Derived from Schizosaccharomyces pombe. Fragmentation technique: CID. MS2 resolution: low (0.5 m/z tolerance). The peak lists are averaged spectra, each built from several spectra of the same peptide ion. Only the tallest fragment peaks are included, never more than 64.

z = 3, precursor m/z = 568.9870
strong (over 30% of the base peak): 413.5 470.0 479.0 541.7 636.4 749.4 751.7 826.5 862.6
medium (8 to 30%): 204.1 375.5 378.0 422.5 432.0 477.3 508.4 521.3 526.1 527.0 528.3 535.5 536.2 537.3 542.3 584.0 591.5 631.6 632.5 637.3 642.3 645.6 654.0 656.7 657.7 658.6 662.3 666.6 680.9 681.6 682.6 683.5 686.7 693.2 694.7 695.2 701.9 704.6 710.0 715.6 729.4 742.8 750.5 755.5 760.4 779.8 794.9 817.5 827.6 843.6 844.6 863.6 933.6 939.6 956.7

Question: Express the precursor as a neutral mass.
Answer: Multiplying (m/z − 1.00728) by 3 gives a neutral mass of 1703.939 Da.

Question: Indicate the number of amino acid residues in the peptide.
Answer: 15 residues in total.

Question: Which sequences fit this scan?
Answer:
  QFIRNLALLDM[+15.9949]AVGK (almost certain, 99%)

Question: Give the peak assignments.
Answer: [(204.1, "y2+"), (521.3, "y5+"), (636.4, "y6+"), (749.4, "y7+"), (375.5, "y7++"), (862.6, "y8+"), (432.0, "y8++"), (933.6, "y9+"), (715.6, "y13++"), (843.6, "b7+"), (422.5, "b7++"), (956.7, "b8+"), (479.0, "b8++"), (535.5, "b9++"), (666.6, "b11++"), (701.9, "b12++"), (751.7, "b13++"), (755.5, "b6-NH3+"), (413.5, "b7-H2O++"), (470.0, "b8-H2O++"), (637.3, "y6+ iso1"), (750.5, "y7+ iso1"), (844.6, "b7+ iso1"), (863.6, "y8+ iso1")]

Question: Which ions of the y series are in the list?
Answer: y2, y5, y6, y7, y8, y9 and y13.

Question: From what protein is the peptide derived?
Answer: Signal recognition particle subunit srp72 (srp72, O59787), residues 262 to 276.

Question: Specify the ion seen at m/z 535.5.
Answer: The peak at m/z 535.5 is assigned to b9++, which represents the first 9 residues (QFIRNLALL), charge 2+.